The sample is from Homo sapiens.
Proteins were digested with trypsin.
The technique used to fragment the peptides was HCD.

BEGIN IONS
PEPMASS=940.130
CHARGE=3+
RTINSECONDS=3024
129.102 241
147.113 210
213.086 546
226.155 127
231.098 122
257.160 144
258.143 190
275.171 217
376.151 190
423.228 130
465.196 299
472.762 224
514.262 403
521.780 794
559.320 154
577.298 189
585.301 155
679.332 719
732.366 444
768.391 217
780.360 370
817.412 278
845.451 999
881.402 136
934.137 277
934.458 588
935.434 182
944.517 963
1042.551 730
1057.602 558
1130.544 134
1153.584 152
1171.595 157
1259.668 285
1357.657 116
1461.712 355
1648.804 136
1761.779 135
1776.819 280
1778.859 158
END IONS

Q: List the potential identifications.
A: RLEDAFIVISDSDGEEPKEENGLQK
Certainty: 99%

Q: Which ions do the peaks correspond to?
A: b7 at 845.451, b8 at 944.517, y9^2 at 521.780, y9 at 1042.551, y12^2 at 679.332, parent-NH3^3 at 934.458, b9 at 1057.602, b6 at 732.366, b4 at 514.262, y14^2 at 780.360, b13 at 1461.712, b11 at 1259.668, b16 at 1776.819, y7 at 817.412, y1-H2O at 129.102, b8^2 at 472.762, y2 at 275.171, y1 at 147.113, y2-NH3 at 258.143, y10-H2O^2 at 577.298, y10 at 1171.595, b5 at 585.301, y5 at 559.320, y10-H2O at 1153.584, y2-H2O at 257.160, y16 at 1761.779, b20^2 at 1130.544, b7^2 at 423.228, internal-PK at 226.155, y12 at 1357.657